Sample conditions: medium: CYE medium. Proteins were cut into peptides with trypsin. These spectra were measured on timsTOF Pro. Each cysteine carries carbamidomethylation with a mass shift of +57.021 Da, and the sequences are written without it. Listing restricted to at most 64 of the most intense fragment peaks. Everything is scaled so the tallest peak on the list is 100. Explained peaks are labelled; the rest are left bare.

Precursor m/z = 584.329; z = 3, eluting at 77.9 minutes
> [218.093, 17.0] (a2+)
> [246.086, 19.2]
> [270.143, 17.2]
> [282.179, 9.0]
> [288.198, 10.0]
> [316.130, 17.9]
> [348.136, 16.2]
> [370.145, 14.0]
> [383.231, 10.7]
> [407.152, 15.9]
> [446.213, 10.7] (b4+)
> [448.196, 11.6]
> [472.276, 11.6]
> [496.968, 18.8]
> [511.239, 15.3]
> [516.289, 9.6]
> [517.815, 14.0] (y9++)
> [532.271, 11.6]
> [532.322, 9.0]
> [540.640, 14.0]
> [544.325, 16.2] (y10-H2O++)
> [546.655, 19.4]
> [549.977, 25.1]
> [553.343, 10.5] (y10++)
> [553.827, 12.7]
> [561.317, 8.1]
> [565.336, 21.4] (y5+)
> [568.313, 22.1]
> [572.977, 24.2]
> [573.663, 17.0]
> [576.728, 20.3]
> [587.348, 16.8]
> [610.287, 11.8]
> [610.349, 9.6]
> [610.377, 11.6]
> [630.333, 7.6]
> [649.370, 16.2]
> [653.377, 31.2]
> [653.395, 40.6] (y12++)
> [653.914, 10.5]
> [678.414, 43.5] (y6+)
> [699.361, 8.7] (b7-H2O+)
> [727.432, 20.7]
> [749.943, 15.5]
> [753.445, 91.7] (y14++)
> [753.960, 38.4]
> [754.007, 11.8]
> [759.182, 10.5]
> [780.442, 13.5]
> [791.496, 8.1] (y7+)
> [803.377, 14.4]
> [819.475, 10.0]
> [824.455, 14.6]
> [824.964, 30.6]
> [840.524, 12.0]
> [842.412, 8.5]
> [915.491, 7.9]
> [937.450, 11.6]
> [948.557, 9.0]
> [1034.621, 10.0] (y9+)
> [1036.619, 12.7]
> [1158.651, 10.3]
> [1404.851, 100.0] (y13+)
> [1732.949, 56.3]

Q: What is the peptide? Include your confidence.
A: NMTVSLADKIIFSAIK - very strong, 99%

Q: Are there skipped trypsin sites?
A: Yes: after K9 (1 in all).

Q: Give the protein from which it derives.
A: Glycerol-3-phosphate dehydrogenase (SAMN05444388_10950, A0A1M5RXL9), residues 94 to 109; the same sequence is also encoded elsewhere (other genes: 1).